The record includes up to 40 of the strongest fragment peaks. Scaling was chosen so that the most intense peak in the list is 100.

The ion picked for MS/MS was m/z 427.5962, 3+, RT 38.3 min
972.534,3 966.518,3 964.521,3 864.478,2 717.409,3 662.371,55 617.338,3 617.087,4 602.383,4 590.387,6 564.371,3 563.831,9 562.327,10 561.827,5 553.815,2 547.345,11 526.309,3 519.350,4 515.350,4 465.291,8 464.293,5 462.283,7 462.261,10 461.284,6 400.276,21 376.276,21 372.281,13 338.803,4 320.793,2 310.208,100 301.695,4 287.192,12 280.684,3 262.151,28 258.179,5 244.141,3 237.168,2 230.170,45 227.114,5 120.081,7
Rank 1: [TMT6plex]-GIFDSRK[TMT6plex], probability 98%
Modifications: a TMT 6/10/11-plex tag on the N-terminus and a TMT 6/10/11-plex tag on K7
Molecular formula: C52[13C]8H99N13[15N]2O15
Calculated mass: 1279.7654 Da
Intensity explained: 71%
Bonds covered: 5 of 6
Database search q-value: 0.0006
Protein match: ATP-dependent 6-phosphofructokinase, muscle type (Pfkm, P47857)
Organism: Mus musculus
Peak assignments: y1 at 376.276, y3++ at 310.208, b1 at 287.192, b2 at 400.276, b3 at 547.345, b4 at 662.371, y2-NH3 at 515.350, y2-NH3++ at 258.179, y3-NH3 at 602.383, y3-NH3++ at 301.695, y4-NH3 at 717.409, y5-NH3 at 864.478, a2 at 372.281, a3 at 519.350, SR internal at 244.141, F immonium at 120.081, cleaved tag at 230.170

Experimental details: Organism of origin: Mus musculus. Experimental condition: strain: C57BL/6J; material: quadriceps muscle; extract: TiO2 phosphopeptide enrichment (acetyl-lysine flow-through); sex: male; mixed groups: young, aged, aged + Corylin, pooled reference. The proteins underwent trypsin digestion. MS used: Orbitrap Fusion Lumos.